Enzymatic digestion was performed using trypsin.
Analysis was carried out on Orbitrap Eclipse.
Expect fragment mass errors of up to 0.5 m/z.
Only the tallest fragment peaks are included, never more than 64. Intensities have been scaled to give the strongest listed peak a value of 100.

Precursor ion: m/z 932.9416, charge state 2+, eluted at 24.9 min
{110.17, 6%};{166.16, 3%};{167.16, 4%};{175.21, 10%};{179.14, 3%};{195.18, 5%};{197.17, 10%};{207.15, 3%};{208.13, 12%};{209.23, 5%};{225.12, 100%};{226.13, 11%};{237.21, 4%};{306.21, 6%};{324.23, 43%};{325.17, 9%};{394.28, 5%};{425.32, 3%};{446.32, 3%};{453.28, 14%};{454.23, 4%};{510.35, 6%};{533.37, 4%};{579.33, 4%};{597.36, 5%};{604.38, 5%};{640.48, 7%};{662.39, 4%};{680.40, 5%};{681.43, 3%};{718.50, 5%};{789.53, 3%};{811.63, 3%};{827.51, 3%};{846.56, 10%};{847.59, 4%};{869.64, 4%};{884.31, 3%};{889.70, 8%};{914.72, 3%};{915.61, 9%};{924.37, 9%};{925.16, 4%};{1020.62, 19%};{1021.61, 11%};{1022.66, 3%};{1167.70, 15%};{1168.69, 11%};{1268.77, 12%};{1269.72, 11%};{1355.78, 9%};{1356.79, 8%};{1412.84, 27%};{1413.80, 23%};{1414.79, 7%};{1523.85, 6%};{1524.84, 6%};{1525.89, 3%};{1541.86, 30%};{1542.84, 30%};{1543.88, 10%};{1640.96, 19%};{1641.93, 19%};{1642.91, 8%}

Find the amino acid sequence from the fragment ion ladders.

The precursor at m/z 932.9416 with charge 2+ has a neutral mass of 1863.869 Da.

y series, reading in from the C-terminus, initial value water plus a proton (19.018):
y1 175.21: +156.19 = R
y 446.32: +271.11 = a gap that could be D + R
y 533.37: +87.05 = S
y 604.38: +71.01 = A
y 718.50: +114.12 = N
y 789.53: +71.03 = A
y 846.56: +57.03 = G
y 1020.62: +174.06 = a mass that would fit S + S
y 1167.70: +147.08 = F
y 1268.77: +101.07 = T
y 1355.78: +87.01 = S
y 1412.84: +57.06 = G
y 1541.86: +129.02 = E
y 1640.96: +99.10 = V
Step from the last y ion to MH+: 223.92 = a gap that could be H + S

b series | from N-terminus | start H+ (1.007):
b2 225.12: +224.11 = a gap that could be H + S
b3 324.23: +99.11 = V
b4 453.28: +129.05 = E
b5 510.35: +57.07 = G
b6 597.36: +87.01 = S

Partial sequence: [gap 224.11]VEGSTF[gap 174.06]GANAS[gap 271.11]R.

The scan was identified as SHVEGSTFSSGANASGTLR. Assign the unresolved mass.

224.11 Da is SH, whose residues add up to 224.091.
174.06 Da is SS, whose residues add up to 174.064.
271.11 Da is GTL, whose residues add up to 271.153.
The whole peptide comes to 1863.871 Da, against 1863.869 measured.

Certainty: 99%
Interpreted peaks:
- 225.12: b2
- 324.23: b3
- 1542.84: y16 iso1
- 1541.86: y16
- 1412.84: y15
- 1413.80: y15 iso1
- 1640.96: y17
- 1020.62: y11
- 1641.93: y17 iso1
- 1167.70: y12
- 453.28: b4
- 1268.77: y13
- 1021.61: y11 iso1
- 1269.72: y13 iso1
- 1168.69: y12 iso1
- 175.21: y1
- 197.17: a2
- 846.56: y9
- 924.37: parent-H2O^2
- 1355.78: y14
- 915.61: y10-H2O
- 889.70: y18^2
- 1356.79: y14 iso1
- 510.35: b5
- 1524.84: y16-NH3
- 306.21: b3-H2O
- 110.17: imm(H)
- 1523.85: y16-H2O
- 680.40: b7-H2O
- 597.36: b6
- 604.38: y6
- 718.50: y7
- 533.37: y5
- 847.59: y9 iso1
- 579.33: b6-H2O
- 454.23: b4 iso1
- 207.15: b2-H2O
- 425.32: a4
- 789.53: y8
- 827.51: b8-H2O
- 446.32: y4
- 1525.89: y16-NH3 iso1